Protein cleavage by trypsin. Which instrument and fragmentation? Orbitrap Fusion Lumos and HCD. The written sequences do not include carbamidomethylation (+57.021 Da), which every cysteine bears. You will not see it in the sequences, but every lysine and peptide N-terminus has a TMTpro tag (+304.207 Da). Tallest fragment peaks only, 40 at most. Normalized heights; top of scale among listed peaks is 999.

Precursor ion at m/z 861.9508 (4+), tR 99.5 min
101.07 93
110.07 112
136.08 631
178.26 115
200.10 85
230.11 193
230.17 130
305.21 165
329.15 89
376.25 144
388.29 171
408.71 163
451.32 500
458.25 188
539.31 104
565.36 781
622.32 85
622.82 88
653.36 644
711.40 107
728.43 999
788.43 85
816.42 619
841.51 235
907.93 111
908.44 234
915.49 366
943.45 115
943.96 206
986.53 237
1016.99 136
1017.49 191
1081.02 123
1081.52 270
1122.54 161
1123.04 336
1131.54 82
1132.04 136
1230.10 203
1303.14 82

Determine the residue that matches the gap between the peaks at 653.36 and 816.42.
Spacing 163.06 -> tyrosine (Y), residue mass 163.06.

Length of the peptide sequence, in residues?
24 residues long.

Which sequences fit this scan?
  AYNYVAQEVDGYHAFQTLTQIYNK (0.99)

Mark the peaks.
- 451.32: y1
- 565.36: y2
- 728.43: y3
- 841.51: y4
- 376.25: b1
- 539.31: b2
- 653.36: b3
- 816.42: b4
- 915.49: b5
- 986.53: b6
- 907.93: b13^2+
- 943.45: b14^2+
- 1016.99: b15^2+
- 1081.02: b16^2+
- 1131.54: b17^2+
- 711.40: y3-NH3
- 1122.54: b17-H2O^2+
- 1230.10: b19-NH3^2+
- 788.43: a4
- 200.10: internal AQ
- 230.11: internal QT
- 329.15: internal AQE
- 101.07: Q immonium
- 110.07: H immonium
- 136.08: Y immonium
- 305.21: tag ion
- 908.44: b13^2+ iso1
- 943.96: b14^2+ iso1
- 1017.49: b15^2+ iso1
- 1081.52: b16^2+ iso1
- 1123.04: b17-H2O^2+ iso1
- 1132.04: b17^2+ iso1

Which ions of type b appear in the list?
b1, b2, b3, b4, b5, b6, b13, b14, b15, b16 and b17.